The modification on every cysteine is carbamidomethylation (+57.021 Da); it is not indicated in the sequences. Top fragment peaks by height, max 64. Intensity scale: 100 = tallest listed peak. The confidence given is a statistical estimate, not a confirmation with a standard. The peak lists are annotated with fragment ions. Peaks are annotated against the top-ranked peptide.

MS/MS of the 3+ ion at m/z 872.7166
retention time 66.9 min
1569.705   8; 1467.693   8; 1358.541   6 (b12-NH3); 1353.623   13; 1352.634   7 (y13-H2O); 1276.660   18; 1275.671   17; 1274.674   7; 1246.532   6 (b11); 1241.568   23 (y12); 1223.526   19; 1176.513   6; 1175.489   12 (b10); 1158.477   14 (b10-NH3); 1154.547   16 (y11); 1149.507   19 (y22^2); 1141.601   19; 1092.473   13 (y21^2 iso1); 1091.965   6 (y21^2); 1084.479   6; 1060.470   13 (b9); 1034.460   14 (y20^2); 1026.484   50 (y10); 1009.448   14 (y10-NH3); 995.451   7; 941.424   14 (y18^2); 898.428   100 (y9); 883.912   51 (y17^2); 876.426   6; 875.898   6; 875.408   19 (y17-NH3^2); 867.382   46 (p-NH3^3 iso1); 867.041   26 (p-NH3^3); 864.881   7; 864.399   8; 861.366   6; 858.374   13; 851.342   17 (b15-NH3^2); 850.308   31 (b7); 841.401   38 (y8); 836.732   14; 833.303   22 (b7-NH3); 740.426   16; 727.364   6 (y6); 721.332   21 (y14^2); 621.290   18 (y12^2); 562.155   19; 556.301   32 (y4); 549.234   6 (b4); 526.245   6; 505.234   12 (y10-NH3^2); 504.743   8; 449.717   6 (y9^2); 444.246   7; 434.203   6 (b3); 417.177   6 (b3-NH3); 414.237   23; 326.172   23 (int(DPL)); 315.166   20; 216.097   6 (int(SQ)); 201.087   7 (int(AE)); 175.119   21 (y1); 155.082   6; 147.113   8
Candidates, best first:
1) [+43.0058]-KFDDGEDPLDAESQQGGGGNPFHR - 0.99
Mods: carbamylation on the N-terminus; Molecular formula: C109H158N34O42; Matched intensity: 71%; Precursor neutral mass: 2615.128 Da; Residues the ladder does not order: K1-F2, G5-E6, P8-L9, G19-N20, P21-H23

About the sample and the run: Material from Homo sapiens was analysed. Peptides were produced with trypsin as the protease. Fragmentation technique: HCD.